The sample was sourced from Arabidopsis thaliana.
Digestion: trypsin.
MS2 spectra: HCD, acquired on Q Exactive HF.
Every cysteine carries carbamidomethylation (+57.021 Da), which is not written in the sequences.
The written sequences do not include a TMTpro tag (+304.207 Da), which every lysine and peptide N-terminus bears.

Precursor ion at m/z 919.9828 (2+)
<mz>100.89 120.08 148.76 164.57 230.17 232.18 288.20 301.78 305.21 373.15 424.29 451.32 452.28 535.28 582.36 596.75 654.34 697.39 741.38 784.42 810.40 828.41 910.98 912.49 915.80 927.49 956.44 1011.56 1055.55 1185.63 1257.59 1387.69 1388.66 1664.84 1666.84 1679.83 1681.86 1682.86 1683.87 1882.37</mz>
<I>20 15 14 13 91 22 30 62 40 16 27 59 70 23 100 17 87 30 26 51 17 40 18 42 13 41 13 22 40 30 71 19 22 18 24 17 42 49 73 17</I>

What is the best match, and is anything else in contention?
FSDSSVQSDMK - 90%

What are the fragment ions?
451.32 -> y1, 582.36 -> y2, 697.39 -> y3, 784.42 -> y4, 912.49 -> y5, 1011.56 -> y6, 1185.63 -> y8, 1387.69 -> y10, 452.28 -> b1, 654.34 -> b3, 741.38 -> b4, 828.41 -> b5, 927.49 -> b6, 1055.55 -> b7, 1257.59 -> b9, 1388.66 -> b10, 810.40 -> b5-H2O, 424.29 -> a1, 910.98 -> prec-H2O++, 120.08 -> Imm-F

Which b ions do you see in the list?
b1, b3, b4, b5, b6, b7, b9 and b10.